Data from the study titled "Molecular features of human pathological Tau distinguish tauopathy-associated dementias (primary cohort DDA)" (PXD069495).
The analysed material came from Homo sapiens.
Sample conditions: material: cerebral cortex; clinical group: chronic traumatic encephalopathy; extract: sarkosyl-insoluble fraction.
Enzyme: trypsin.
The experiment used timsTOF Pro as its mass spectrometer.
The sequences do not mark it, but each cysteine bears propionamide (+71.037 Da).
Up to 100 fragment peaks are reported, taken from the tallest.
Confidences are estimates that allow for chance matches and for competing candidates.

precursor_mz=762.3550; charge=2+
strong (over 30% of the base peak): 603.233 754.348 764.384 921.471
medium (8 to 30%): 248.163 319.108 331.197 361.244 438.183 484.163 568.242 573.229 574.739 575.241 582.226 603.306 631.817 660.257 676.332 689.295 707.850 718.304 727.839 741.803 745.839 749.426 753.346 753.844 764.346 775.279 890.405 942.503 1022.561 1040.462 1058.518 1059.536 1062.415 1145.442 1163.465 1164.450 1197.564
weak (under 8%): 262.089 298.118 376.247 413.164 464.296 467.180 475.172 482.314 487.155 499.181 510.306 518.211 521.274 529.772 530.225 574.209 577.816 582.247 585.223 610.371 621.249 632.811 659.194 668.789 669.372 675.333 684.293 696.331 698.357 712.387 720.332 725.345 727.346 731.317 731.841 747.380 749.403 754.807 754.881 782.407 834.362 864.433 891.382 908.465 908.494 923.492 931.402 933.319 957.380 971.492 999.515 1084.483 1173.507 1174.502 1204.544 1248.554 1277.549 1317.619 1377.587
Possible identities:
  CSGFHGDCLTLTK [very high]
PTMs: only the fixed ones
Formula: C64H102N18O21S2
Calculated mass: 1522.6908 Da
Mass error: +3.0 ppm
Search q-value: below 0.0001
Protein match: Proteasome subunit beta type-1 (PSMB1, P20618)
Protein positions: 82-94
Observed mass: 1522.695 Da
Termini: one end was not made by the enzyme
Ions assigned:
248.163,y2
262.089,b2
319.108,b3
361.244,y3
475.172,b8++
484.163,internal HGDC
529.772,y9++
573.229,b10-H2O++
575.241,a5
582.226,b10++
585.223,b5-H2O
603.233,b5
603.306,y10++
631.817,y11++
660.257,b6
675.333,y12++
689.295,b12++
749.426,y6
753.346,precursor-H2O++
753.844,precursor-NH3++
775.279,b7
864.433,y7
921.471,y8
1058.518,y9
1062.415,b9
1145.442,b10-H2O
1163.465,b10
1377.587,b12